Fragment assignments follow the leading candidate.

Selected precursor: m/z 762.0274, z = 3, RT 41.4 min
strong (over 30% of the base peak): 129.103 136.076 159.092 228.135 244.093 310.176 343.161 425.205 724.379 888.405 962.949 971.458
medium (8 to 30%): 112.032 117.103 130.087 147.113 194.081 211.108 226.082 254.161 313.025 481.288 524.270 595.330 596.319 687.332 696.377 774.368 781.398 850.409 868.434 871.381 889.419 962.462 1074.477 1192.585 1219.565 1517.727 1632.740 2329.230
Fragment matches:
- y1-H2O, 129.103
- y1-NH3, 130.087
- imm. Y, 136.076
- y1, 147.113
- imm. W, 159.092
- b2-NH3, 211.108
- b2, 228.135
- int(QD), 244.093
- int(PR), 254.161
- y2, 310.176
- b3, 343.161
- y3, 425.205
- int(PRVQ), 481.288
- y4, 524.270
- int(PRVQN), 595.330
- b5, 596.319
- y5, 687.332
- int(PRVQNE), 724.379
- y6, 774.368
- y7-NH3, 871.381
- y7, 888.405
- y16-H2O++, 962.462
- y16-NH3++, 962.949
- y16++, 971.458
- y8, 1074.477
- b11-H2O, 1192.585
Sequence: VQDPRVQNEGSWNSYVDYK, probability 99%
Monoisotopic mass: 2283.0556 Da
Mass error: +2.1 ppm
From protein: Sorting nexin-11 (SNX11, Q9Y5W9)
Order not fixed by the main ion series: V1-Q2, P4-R5, V6-S11

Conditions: Source species: Homo sapiens. The proteins were cleaved with trypsin. MS2 fragmentation method: HCD.